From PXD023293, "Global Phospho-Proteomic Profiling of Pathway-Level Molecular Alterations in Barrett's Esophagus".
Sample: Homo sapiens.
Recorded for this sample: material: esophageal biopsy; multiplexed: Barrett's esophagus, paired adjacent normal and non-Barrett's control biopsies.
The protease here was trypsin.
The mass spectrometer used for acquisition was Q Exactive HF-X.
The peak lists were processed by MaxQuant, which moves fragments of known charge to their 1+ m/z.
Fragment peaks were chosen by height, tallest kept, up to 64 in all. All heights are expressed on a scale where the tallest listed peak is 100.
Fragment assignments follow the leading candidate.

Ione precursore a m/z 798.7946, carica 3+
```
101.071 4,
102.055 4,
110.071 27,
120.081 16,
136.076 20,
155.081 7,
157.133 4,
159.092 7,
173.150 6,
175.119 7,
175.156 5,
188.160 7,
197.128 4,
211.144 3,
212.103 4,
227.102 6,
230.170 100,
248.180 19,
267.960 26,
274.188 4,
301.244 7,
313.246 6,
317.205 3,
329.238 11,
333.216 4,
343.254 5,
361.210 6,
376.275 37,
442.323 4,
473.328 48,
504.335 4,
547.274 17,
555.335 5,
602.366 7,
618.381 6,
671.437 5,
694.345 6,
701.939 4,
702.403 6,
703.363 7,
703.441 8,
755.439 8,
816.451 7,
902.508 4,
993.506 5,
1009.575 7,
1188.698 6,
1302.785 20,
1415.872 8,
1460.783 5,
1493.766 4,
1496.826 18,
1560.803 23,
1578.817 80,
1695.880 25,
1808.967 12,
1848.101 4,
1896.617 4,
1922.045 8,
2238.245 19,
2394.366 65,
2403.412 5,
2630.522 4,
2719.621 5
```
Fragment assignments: 376.275 y1 | 473.328 y2 | 1848.101 y11 | 361.210 b1 | 547.274 b3 | 694.345 b4 | 993.506 b6 | 1695.880 b10 | 1808.967 b11 | 1922.045 b12 | 333.216 a1 | 2394.366 parent | 102.055 imm. E | 120.081 imm. F | 159.092 imm. W | 230.170 whole tag
Proposed sequence: (tmt)-MADFWLTEK(tmt)DLIPK(tmt)
Probability correct: 99%
Molecular formula: C104[13C]12H183N20[15N]3O28S
Calculated mass: 2393.3637 Da
Precursor error: -0.7 ppm
Matched intensity: 44%
Bonds covered: 8 of 13
Protein match: Large ribosomal subunit protein bL17m (MRPL17, Q9NRX2)
Observed mass: 2393.362 Da